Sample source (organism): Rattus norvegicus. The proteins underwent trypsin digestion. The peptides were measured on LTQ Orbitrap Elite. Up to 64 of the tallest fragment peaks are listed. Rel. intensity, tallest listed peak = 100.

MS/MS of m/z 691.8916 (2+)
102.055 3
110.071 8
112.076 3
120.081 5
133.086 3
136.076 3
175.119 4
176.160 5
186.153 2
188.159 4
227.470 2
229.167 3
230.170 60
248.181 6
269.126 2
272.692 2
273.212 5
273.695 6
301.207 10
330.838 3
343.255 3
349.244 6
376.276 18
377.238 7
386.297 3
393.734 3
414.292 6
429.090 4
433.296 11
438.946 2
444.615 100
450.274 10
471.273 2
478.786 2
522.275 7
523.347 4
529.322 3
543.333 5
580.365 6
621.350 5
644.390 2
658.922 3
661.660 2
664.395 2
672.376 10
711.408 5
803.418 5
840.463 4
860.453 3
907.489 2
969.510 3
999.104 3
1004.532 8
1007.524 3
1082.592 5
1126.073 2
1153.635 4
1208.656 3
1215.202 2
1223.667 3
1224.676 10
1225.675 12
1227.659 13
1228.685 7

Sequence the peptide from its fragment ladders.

The precursor's neutral mass is 1381.769 Da, given m/z 691.8916 and charge 2+.

y ions: C-terminus first, starting mass water plus a proton (19.018):
y1 376.276: +357.258 = K(+229.16)
y2 523.347: +147.071 = F
y3 580.365: +57.018 = G
y4 711.408: +131.043 = M
y5 840.463: +129.055 = E
y6 969.510: +129.047 = E
y7 1082.592: +113.082 = L/I
Whole peptide (MH+) minus the last y ion: 300.18 = A with the terminal +229.16

b fragments, read from the N-terminus, starting with one proton (1.007):
b1 301.207: +300.200 = A with the terminal +229.16
b2 414.292: +113.085 = L/I
b3 543.333: +129.041 = E
b4 672.376: +129.043 = E
b5 803.418: +131.042 = M
b6 860.453: +57.035 = G
b7 1007.524: +147.071 = F
The last b ion falls 357.24 short of MH+ minus water, which corresponds to K(+229.16)

The match is the peptide (+229.16)-AIEEMGFK(+229.16). Its calculated mass is 1381.768 Da. The mass differences alone cannot distinguish L from I.

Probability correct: 99%
Ion assignments: 102.055 (Imm-E), 120.081 (Imm-F), 230.170 (intact tag), 273.212 (a1), 301.207 (b1), 376.276 (y1), 386.297 (a2), 414.292 (b2), 523.347 (y2), 543.333 (b3), 580.365 (y3), 672.376 (b4), 711.408 (y4), 803.418 (b5), 840.463 (y5), 860.453 (b6), 969.510 (y6), 1007.524 (b7), 1082.592 (y7)